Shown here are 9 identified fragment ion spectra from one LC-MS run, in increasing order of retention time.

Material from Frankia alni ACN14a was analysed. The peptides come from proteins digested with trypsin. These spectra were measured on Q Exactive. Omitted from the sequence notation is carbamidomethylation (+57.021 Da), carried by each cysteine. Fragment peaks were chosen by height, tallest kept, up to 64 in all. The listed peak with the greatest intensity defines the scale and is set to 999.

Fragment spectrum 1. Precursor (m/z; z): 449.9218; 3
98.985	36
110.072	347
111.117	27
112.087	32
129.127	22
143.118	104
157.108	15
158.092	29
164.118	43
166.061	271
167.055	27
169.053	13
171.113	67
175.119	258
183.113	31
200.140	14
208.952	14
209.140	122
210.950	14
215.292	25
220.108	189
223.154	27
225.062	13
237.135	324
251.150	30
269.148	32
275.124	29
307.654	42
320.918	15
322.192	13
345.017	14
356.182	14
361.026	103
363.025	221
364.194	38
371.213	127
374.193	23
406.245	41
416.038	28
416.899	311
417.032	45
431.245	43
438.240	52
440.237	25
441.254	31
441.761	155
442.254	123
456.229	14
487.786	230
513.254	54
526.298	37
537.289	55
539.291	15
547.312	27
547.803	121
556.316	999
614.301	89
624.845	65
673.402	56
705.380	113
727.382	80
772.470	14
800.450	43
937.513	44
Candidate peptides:
1) VHHLRPAPGAHR: almost certain
Theoretical neutral mass: 1346.7432 Da
Mass error: +0.3 ppm
Explained intensity: 60%
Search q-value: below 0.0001
From protein: Large ribosomal subunit protein uL15 (rplO, Q0RRQ2)
Protein positions: 35-46
Precursor neutral mass: 1346.744 Da
Peak identities: immonium H = 110.072, immonium R-NH3 = 112.087, y1-H2O = 157.108, y1-NH3 = 158.092, y1 = 175.119, a2 = 209.140, internal HL-CO = 223.154, b2 = 237.135, internal HL = 251.150, y5^2 = 269.148, internal HH = 275.124, b5^2 = 322.192, b3-H2O = 356.182, y10^3 = 371.213, b3 = 374.193, y11^3 = 416.899, y8^2 = 431.245, y4 = 440.237, y9^2 = 487.786, y5 = 537.289, y10-NH3^2 = 547.803, y10^2 = 556.316, y11^2 = 624.845, y7 = 705.380

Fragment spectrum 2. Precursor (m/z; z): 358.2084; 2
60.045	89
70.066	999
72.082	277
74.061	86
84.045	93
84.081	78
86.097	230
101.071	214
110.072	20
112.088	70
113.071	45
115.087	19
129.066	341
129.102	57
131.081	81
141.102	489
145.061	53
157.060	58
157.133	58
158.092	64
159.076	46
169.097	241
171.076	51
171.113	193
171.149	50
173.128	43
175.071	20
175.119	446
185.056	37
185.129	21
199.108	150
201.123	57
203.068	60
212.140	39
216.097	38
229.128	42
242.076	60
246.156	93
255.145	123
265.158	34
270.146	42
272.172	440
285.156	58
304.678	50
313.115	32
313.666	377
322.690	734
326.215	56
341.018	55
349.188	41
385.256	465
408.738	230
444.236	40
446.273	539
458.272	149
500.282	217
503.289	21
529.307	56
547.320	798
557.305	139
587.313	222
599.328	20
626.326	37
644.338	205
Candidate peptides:
1) APTSLAR: almost certain
Theoretical neutral mass: 714.4024 Da
Mass error: -0.3 ppm
Explained intensity: 54%
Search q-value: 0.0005
From protein: Fatty acid oxidation complex alpha-subunit (FRAAL2096, Q0RNZ0)
Protein positions: 595-601
Precursor neutral mass: 714.402 Da
Peak identities: immonium S = 60.045, immonium P = 70.066, immonium T = 74.061, immonium L/I = 86.097, immonium R-NH3 = 112.088, a2 = 141.102, internal LA-CO = 157.133, y1-NH3 = 158.092, b2 = 169.097, internal PT-CO = 171.113, internal SL-CO = 173.128, y1 = 175.119, internal LA = 185.129, internal PT = 199.108, internal SL = 201.123, y2-NH3 = 229.128, y2 = 246.156, y5-H2O^2 = 265.158, b3 = 270.146, y6^2 = 322.690, y4 = 446.273, y5-H2O = 529.307, y5 = 547.320
Looks chimeric with: AGSDLPR (2+), giving b2 = 129.066, b3 = 216.097, y2 = 272.172, y3 = 385.256, y4 = 500.282, y5 = 587.313, y6 = 644.338

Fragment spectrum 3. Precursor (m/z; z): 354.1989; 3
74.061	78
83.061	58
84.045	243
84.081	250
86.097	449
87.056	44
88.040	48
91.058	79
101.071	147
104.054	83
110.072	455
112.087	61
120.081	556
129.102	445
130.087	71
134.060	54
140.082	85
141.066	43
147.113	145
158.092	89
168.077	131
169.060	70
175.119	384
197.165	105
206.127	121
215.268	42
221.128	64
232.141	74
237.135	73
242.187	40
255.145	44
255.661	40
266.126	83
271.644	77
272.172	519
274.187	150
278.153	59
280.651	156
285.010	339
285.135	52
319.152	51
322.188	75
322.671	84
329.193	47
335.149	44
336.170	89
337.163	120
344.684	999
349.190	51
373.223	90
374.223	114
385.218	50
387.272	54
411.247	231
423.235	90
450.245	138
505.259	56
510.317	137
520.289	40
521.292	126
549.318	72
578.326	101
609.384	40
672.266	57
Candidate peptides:
1) KILQDNAMK: highly likely
Theoretical neutral mass: 1059.5747 Da
Mass error: +0.2 ppm
Explained intensity: 24%
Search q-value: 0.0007
From protein: Amidohydrolase-related domain-containing protein (FRAAL3096, Q0RL65)
Protein positions: 377-385
Precursor neutral mass: 1059.575 Da
Peak identities: y1^2 = 74.061, immonium Q-NH3 = 84.045, immonium K-NH3 = 84.081, immonium L/I = 86.097, immonium N = 87.056, immonium D = 88.040, immonium Q = 101.071, immonium M = 104.054, y1-H2O = 129.102, y1-NH3 = 130.087, y1 = 147.113, b2 = 242.187, y2 = 278.153, y3 = 349.190

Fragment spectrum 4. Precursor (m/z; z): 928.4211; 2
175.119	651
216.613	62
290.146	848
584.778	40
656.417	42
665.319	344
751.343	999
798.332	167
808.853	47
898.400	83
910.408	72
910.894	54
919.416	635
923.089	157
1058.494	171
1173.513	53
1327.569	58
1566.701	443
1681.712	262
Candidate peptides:
1) APADGDRDAGAHGIFDDR: highly likely
Theoretical neutral mass: 1854.8245 Da
Mass error: +1.7 ppm
Explained intensity: 89%
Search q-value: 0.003
From protein: Short-chain dehydrogenase/reductase (FRAAL3477, Q0RK39)
Protein positions: 290-307
Precursor neutral mass: 1854.828 Da
Peak identities: y1 = 175.119, y2 = 290.146, y5 = 665.319, y14^2 = 751.343, b8 = 798.332, y15^2 = 808.853, precursor-H2O^2 = 919.416, y10 = 1058.494, y11 = 1173.513, b16 = 1566.701, b17 = 1681.712

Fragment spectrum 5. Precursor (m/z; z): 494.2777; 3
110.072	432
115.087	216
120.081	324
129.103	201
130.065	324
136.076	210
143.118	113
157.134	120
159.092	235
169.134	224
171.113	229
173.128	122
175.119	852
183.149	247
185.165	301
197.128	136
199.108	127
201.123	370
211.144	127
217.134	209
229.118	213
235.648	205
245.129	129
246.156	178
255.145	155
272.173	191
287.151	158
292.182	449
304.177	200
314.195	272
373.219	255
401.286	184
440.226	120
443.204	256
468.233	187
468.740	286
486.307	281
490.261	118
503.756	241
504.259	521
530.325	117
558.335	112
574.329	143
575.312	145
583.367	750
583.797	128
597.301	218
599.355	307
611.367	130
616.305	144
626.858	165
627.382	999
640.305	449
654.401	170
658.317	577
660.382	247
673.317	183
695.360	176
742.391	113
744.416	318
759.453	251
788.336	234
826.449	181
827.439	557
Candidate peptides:
1) FRPPLTDAPITPR: highly likely
Theoretical neutral mass: 1479.8198 Da
Mass error: -5.8 ppm
Explained intensity: 27%
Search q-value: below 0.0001
From protein: Oxidoreductase Bacterial luciferase family protein (FRAAL3511, Q0RK06)
Protein positions: 156-168
Precursor neutral mass: 1479.811 Da
Peak identities: immonium F = 120.081, y1 = 175.119, y2-NH3 = 255.145, y2 = 272.173, b2-NH3 = 287.151, y5^2 = 292.182, b2 = 304.177, y3 = 373.219, y4 = 486.307, y5 = 583.367, b5 = 611.367, y6 = 654.401, b7 = 827.439

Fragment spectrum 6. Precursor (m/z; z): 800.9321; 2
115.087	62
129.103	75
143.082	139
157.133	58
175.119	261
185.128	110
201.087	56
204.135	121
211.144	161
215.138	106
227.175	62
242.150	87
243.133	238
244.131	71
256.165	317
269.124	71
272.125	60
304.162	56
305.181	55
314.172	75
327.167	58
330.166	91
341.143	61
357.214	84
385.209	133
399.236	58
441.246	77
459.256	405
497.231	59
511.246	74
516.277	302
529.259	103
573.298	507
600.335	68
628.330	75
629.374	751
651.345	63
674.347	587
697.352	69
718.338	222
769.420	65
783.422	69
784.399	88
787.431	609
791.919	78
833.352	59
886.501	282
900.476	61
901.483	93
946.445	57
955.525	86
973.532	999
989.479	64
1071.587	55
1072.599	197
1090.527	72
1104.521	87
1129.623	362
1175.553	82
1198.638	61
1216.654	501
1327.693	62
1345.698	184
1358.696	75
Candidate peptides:
1) AALESGVSVLTGGPGTGK: almost certain
Theoretical neutral mass: 1599.8468 Da
Mass error: +1.8 ppm
Explained intensity: 72%
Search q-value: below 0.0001
From protein: Exodeoxyribonuclease V (FRAAL2853, Q0RLV7)
Protein positions: 364-381
Precursor neutral mass: 1599.850 Da
Peak identities: a2 = 115.087, y1-H2O = 129.103, b2 = 143.082, internal AL-CO = 157.133, internal AL = 185.128, y2 = 204.135, internal LT = 215.138, internal LE = 243.133, internal SGV = 244.131, b3 = 256.165, internal GGPG = 269.124, y3 = 305.181, internal ALE = 314.172, internal LES = 330.166, a4 = 357.214, b4 = 385.209, y5-H2O = 441.246, y5 = 459.256, b6-H2O = 511.246, y6 = 516.277, b6 = 529.259, y7 = 573.298, a7 = 600.335, b7 = 628.330, y8 = 674.347, b8-H2O = 697.352, y9-H2O = 769.420, y9 = 787.431, precursor-H2O^2 = 791.919, y10 = 886.501, y11-H2O = 955.525, y11 = 973.532, y12 = 1072.599, y13 = 1129.623, y14-H2O = 1198.638, y14 = 1216.654, y15-H2O = 1327.693, y15 = 1345.698
Looks chimeric with: LLAEASALDPTDTER (2+), giving y1 = 175.119, b2 = 227.175, y2 = 304.162, y6 = 718.338, y8 = 946.445, y10 = 1104.521, y11 = 1175.553

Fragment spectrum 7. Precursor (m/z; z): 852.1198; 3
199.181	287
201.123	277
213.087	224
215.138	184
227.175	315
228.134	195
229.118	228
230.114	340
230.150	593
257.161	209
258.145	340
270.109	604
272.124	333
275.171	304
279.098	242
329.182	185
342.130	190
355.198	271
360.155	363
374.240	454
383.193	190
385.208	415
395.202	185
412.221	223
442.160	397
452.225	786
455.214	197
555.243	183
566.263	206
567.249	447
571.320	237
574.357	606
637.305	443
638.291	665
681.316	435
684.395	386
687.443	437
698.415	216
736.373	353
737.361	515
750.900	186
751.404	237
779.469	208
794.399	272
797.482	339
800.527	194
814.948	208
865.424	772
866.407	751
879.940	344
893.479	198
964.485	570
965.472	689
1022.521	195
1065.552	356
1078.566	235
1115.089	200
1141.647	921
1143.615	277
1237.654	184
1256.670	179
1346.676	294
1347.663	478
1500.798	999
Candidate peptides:
1) LILTQEVPGLGSPGDIVEVANGYGR: highly likely
Theoretical neutral mass: 2553.3439 Da
Mass error: -2.5 ppm
Explained intensity: 34%
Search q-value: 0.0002
From protein: Large ribosomal subunit protein bL9 (rplI, Q0RAR7)
Protein positions: 3-27
Precursor neutral mass: 2553.338 Da
Peak identities: a2 = 199.181, b2 = 227.175, internal GLG = 228.134, internal LGS = 258.145, internal PGD = 270.109, internal LGSP = 355.198, internal EVPG = 383.193, internal GDIV = 385.208, y3 = 395.202, internal PGLGS = 412.221, y4 = 452.225, y5 = 566.263, y6 = 637.305, b6 = 698.415, y7 = 736.373, y15-NH3^2 = 737.361, b7-H2O = 779.469, b7 = 797.482, y8 = 865.424, y9 = 964.485, y13 = 1346.676

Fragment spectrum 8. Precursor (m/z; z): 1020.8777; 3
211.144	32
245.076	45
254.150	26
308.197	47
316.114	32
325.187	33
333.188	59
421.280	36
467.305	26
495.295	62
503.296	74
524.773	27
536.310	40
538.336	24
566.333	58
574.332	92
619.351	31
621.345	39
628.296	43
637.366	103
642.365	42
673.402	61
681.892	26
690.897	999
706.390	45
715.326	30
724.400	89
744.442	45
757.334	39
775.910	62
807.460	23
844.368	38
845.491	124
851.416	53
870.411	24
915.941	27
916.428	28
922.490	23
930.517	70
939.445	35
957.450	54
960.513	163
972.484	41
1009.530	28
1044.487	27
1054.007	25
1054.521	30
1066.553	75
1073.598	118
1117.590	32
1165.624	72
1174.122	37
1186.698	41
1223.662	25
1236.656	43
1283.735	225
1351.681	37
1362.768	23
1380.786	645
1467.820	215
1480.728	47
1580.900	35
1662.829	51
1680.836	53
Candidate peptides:
1) GPVAGLAASPTSGVADELSPPLLDTAVAGLSAR: almost certain
Theoretical neutral mass: 3059.6139 Da
Mass error: -0.9 ppm
Explained intensity: 82%
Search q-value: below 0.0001
From protein: Spermatogenesis-associated protein 20-like TRX domain-containing protein (FRAAL6208, Q0RCJ3)
Protein positions: 170-202
Precursor neutral mass: 3059.611 Da
Peak identities: internal PL = 211.144, internal DE = 245.076, b3 = 254.150, internal PPL = 308.197, internal ADE = 316.114, b4 = 325.187, y3 = 333.188, internal PPLL = 421.280, b6 = 495.295, y5 = 503.296, internal PPLLD = 536.310, a7 = 538.336, b7 = 566.333, y6 = 574.332, b8-H2O = 619.351, b8 = 637.366, y13^2 = 642.365, y7 = 673.402, y14-H2O^2 = 681.892, y14^2 = 690.897, b9-H2O = 706.390, b9 = 724.400, y8 = 744.442, y9 = 845.491, b11 = 922.490, y10 = 960.513, b12 = 1009.530, b13 = 1066.553, y11 = 1073.598, b14 = 1165.624, b15 = 1236.656, y13 = 1283.735, b16 = 1351.681, y14-H2O = 1362.768, y14 = 1380.786, y15 = 1467.820, b17 = 1480.728, y16 = 1580.900, b19-H2O = 1662.829, b19 = 1680.836

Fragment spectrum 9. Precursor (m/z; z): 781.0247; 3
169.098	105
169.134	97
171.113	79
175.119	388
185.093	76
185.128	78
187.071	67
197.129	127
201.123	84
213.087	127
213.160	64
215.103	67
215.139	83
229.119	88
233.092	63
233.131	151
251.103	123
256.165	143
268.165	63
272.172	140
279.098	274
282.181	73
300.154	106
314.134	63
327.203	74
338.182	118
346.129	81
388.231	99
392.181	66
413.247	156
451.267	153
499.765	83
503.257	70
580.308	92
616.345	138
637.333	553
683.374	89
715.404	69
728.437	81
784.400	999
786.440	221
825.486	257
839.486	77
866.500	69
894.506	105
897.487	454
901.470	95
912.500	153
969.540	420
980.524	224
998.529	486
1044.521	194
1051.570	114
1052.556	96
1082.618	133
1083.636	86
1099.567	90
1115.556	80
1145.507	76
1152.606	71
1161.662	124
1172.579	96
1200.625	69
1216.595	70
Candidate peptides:
1) YDLTEDASTETAM[Oxidation]IFGELYR: almost certain
Theoretical neutral mass: 2340.0468 Da
Mass error: +2.4 ppm
Explained intensity: 42%
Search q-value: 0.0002
From protein: Tellurium resistance protein (FRAAL5064, Q0RFN7)
Protein positions: 147-166
Precursor neutral mass: 2340.052 Da
Peak identities: y1 = 175.119, a2 = 251.103, b2 = 279.098, internal GEL = 300.154, y2 = 338.182, b3 = 392.181, y3 = 451.267, y4 = 580.308, y5 = 637.333, y6 = 784.400, y7 = 897.487, y8-CH4SO = 980.524, y8 = 1044.521, y9 = 1115.556, y10-CH4SO = 1152.606, y10 = 1216.595
Looks chimeric with: AALAAADVVVDFTTPDAVLDNVR (3+), giving b3 = 256.165, b4 = 327.203, y3 = 388.231, y4 = 503.257, y5 = 616.345, b8 = 683.374, y8 = 901.470, y9 = 998.529, y11 = 1200.625